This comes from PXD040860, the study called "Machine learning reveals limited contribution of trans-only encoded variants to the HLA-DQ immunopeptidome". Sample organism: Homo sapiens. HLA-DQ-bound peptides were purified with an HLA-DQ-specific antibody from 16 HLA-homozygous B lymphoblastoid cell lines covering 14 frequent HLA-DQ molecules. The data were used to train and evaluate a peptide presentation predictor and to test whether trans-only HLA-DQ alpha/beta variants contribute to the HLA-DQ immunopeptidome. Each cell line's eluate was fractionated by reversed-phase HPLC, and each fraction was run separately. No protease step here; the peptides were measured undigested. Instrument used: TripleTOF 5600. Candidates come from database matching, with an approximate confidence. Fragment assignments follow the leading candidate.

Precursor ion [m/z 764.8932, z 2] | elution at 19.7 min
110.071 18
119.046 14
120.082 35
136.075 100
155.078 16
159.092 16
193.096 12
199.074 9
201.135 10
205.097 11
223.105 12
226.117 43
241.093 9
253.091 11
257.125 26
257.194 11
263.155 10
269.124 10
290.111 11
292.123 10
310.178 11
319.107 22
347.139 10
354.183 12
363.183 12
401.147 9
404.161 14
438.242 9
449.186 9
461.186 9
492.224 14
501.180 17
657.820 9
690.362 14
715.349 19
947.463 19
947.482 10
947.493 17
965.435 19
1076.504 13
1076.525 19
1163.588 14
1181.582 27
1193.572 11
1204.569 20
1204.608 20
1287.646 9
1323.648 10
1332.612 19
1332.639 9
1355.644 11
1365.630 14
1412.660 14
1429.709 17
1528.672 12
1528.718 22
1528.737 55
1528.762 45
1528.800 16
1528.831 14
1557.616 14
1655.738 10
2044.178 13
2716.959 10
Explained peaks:
* 363.183 = y3
* 492.224 = y4
* 690.362 = y6
* 947.482 = y8
* 1076.525 = y9
* 1204.569 = y10
* 1332.639 = y11
* 1429.709 = y12
* 715.349 = y12(2+)
* 657.820 = y11-H2O(2+)
* 1412.660 = y12-NH3
* 1528.762 = precursor
* 159.092 = imm. W
Hits:
- VPQQEAWVVERMG (0.99)
Modified residues: none
Chemical formula: C67H105N19O20S
Calculated monoisotopic mass: 1527.7504 Da
Precursor error: +14.0 ppm
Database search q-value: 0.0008
Source protein: Stomatin-like protein 2, mitochondrial (STOML2, Q9UJZ1)
Taxon: Homo sapiens
Measured neutral mass: 1527.772 Da
Residues the ladder does not order: A6-W7, R11-G13